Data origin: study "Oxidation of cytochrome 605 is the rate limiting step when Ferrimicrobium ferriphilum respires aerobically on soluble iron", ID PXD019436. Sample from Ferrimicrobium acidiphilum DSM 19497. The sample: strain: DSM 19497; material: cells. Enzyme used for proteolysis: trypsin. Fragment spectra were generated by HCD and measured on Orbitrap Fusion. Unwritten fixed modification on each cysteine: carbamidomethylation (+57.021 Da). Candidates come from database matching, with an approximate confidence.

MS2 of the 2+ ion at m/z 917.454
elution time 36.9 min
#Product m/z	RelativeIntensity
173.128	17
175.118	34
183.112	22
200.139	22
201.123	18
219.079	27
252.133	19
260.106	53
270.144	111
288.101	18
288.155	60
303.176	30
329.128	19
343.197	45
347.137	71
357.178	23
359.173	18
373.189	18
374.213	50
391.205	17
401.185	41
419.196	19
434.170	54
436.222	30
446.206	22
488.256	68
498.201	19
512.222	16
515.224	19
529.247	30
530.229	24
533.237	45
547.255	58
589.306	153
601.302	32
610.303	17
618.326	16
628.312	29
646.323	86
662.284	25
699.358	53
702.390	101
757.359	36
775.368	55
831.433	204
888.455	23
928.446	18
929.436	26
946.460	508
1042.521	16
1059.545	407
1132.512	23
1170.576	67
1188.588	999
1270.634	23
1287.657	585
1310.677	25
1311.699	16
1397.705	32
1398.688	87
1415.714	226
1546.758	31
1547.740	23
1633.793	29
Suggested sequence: LSSMQVEIDELTNAQR
Posterior probability: 0.99
Modifications: none; Elemental formula: C75H128N22O29S; Theoretical neutral mass: 1832.8938 Da; Share of listed intensity explained: 92%; Source protein: Adenosylhomocysteinase (ahcY, A0A0D8FXT6); Neutral mass: 1832.893 Da
Matched peaks: 1188.59 -> y(10) | 1287.66 -> y(11) | 946.46 -> y(8) | 1059.55 -> y(9) | 1415.71 -> y(12) | 831.43 -> y(7) | 589.31 -> y(5) | 270.14 -> b(3)-H2O | 702.39 -> y(6) | 1398.69 -> y(12)-NH3 | 646.32 -> b(6) | 347.14 -> internal SMQ | 488.26 -> y(4) | 1170.58 -> y(10)-H2O | 288.16 -> b(3) | 547.26 -> b(5) | 775.37 -> b(7) | 434.17 -> internal SSMQ | 260.11 -> internal MQ | 699.36 -> y(12)-H2O^2 | 374.21 -> y(3) | 401.19 -> b(4)-H2O | 757.36 -> b(7)-H2O | 175.12 -> y(1) | 1397.71 -> y(12)-H2O | 1546.76 -> y(13) | 303.18 -> y(2) | 529.25 -> b(5)-H2O | 1633.79 -> y(14) | 628.31 -> b(6)-H2O | 219.08 -> internal SM | 929.44 -> y(8)-NH3 | 530.23 -> b(5)-NH3 | 357.18 -> internal QVE | 1132.51 -> b(10) | 1270.63 -> y(11)-NH3 | 888.46 -> b(8) | 446.21 -> internal SMQV | 183.11 -> b(2)-H2O | 419.20 -> b(4) | 329.13 -> internal SMQ-H2O | 359.17 -> internal MQV | 928.45 -> y(8)-H2O | 201.12 -> b(2) | 173.13 -> a(2) | 618.33 -> a(6) | 1042.52 -> y(9)-NH3